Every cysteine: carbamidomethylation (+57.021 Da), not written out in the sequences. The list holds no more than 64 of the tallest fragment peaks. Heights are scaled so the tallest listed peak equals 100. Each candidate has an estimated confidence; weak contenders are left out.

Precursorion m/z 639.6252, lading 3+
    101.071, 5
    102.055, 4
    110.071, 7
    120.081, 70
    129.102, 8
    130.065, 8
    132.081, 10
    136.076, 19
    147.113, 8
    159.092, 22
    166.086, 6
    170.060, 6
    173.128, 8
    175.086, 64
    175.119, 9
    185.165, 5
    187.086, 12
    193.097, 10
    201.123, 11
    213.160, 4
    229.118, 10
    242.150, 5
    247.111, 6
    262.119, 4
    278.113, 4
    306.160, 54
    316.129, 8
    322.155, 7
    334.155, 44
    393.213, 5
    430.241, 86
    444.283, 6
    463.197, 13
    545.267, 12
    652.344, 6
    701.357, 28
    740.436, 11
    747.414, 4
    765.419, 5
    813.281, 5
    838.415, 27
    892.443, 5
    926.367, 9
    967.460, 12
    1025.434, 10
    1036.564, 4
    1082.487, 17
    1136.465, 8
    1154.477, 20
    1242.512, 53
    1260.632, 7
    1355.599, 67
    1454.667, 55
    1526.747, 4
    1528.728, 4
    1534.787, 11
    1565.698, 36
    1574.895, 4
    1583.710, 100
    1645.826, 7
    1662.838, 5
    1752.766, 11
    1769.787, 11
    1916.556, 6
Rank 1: FWEVICDEHGVDPTGR
Chance of being right: 99%
Other contenders: none
Modifications: only the fixed ones | Calculated monoisotopic mass: 1915.8523 Da | Precursor mass error: +0.8 ppm | Matched intensity: 70% | Bonds covered: 12 of 15 | Neutral mass: 1915.854 Da | Order taken from the database: G10-V11, P13-G15
Ions assigned: 102.055 -> Imm-E | 110.071 -> Imm-H | 120.081 -> Imm-F | 159.092 -> Imm-W | 175.119 -> y1 | 185.165 -> internal VI-CO | 201.123 -> internal EV-CO | 213.160 -> internal VI | 229.118 -> internal EV | 306.160 -> a2 | 316.129 -> internal WE | 334.155 -> b2 | 430.241 -> y4 | 463.197 -> b3 | 545.267 -> y5 | 701.357 -> y7 | 838.415 -> y8 | 967.460 -> y9 | 1082.487 -> y10 | 1242.512 -> y11 | 1355.599 -> y12 | 1454.667 -> y13 | 1565.698 -> y14-H2O | 1583.710 -> y14 | 1752.766 -> y15-NH3 | 1769.787 -> y15

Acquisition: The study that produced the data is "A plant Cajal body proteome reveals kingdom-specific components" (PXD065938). Origin (species): Nicotiana benthamiana. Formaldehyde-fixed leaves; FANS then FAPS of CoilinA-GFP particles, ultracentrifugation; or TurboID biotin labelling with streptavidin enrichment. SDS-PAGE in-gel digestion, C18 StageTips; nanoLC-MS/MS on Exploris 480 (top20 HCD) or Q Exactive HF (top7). Sample conditions: material: leaf nuclear fractions and isolated Cajal bodies; extract: fluorescence-activated sorted nuclei and particles, crosslink reversed; method: label-free, Orbitrap Exploris 480, top20 HCD; pooled peak list. Protease used: trypsin. Peaks come from MaxQuant's processed lists, in which most multiply charged fragments are given as 1+.